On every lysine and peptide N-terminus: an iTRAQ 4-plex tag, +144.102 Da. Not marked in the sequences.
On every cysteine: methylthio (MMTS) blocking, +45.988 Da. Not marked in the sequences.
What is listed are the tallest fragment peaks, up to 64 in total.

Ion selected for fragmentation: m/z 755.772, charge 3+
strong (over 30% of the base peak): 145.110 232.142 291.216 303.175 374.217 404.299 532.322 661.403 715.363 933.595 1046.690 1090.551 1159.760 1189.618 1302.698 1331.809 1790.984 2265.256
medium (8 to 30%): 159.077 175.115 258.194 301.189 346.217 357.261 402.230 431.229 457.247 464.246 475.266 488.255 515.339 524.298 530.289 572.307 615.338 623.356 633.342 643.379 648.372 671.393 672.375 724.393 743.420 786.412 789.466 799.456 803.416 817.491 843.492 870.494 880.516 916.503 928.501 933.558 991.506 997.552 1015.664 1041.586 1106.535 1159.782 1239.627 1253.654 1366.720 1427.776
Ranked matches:
#1 SAATGTTSLGDLIKEQLK (near certain)
Modified residues: only the fixed ones
Chemical formula: C90[13C]9H173N24[15N]3O32
Calculated mass: 2264.2953 Da
Matched intensity: 43%
Bonds covered: 13 of 17
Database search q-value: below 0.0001
Residues the ladder does not order: G5-T6, T7-L9, E15-Q16
Peak assignments:
291.216: y1
933.595: y5
1331.809: y9
145.110: intact tag
374.217: b3
661.403: y4
1159.760: y7
303.175: b2
232.142: b1
1046.690: y6
404.299: y2
346.217: a3
515.339: y3-NH3
1106.535: b11
643.379: y4-H2O
916.503: b9-H2O
803.416: b8-H2O
457.247: b4-H2O
633.342: b6
475.266: b4
991.506: b10

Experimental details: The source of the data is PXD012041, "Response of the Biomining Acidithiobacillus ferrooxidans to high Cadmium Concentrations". organism=Acidithiobacillus ferrooxidans ATCC 53993. Experimental condition: strain: ATCC 53993; material: cells; itraq mix: control (114), adapted to 100 mM CdSO4 (115), 60 min shock in 75 mM CdSO4 (116). Protease for the digest: trypsin. The instrument was TripleTOF 5600.